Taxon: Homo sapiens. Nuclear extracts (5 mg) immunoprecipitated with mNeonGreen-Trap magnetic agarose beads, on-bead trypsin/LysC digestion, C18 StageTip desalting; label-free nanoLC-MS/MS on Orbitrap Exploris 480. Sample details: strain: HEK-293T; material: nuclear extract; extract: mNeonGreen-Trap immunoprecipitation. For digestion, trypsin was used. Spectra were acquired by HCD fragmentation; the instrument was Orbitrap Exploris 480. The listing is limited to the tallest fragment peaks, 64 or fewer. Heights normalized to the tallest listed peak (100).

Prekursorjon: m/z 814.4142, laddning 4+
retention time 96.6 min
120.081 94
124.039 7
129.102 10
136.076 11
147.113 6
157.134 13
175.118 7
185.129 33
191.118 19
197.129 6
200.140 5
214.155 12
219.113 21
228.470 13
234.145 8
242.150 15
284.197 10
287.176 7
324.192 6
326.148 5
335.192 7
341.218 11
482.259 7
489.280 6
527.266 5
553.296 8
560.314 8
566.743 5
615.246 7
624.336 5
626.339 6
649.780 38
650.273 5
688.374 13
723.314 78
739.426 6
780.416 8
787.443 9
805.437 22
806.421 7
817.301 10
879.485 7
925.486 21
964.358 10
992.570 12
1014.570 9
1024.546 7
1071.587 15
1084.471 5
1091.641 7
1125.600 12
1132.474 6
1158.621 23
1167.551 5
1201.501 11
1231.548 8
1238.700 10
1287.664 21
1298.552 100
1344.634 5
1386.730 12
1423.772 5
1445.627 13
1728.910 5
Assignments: 120.081: Imm-F, 136.076: Imm-Y, 175.118: y(1)+, 191.118: a(2)+, 219.113: b(2)+, 242.150: internal AVA, 341.218: internal VAVA, 527.266: y(4)+, 626.339: y(5)+, 739.426: y(6)+, 925.486: y(8)+, 1024.546: y(9)+, 1125.600: y(10)+, 1238.700: y(11)+, 1728.910: y(15)+
Putative IDs: {"FAVDEYSDMVAVAKPMVYITVGELVNTHR": "strong"}
Chemical formula: C146H228N36O44S2; Mass error: +3.8 ppm; Intensity explained: 27%; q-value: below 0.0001; Protein: Ras GTPase-activating-like protein IQGAP3 (IQGAP3, Q86VI3); Protein's organism: Homo sapiens; Order taken from the database: F1-A2, V3-K14, P15-Y18, G22-E23, N26-H28
Probably mixed in: GM[Oxidation]GGAFVLVLYDEIK, 2+, precursor 814.42. Ions: 147.113: y(1)+, 780.416: y(6)+, 879.485: y(7)+, 992.570: y(8)+, 1091.641: y(9)+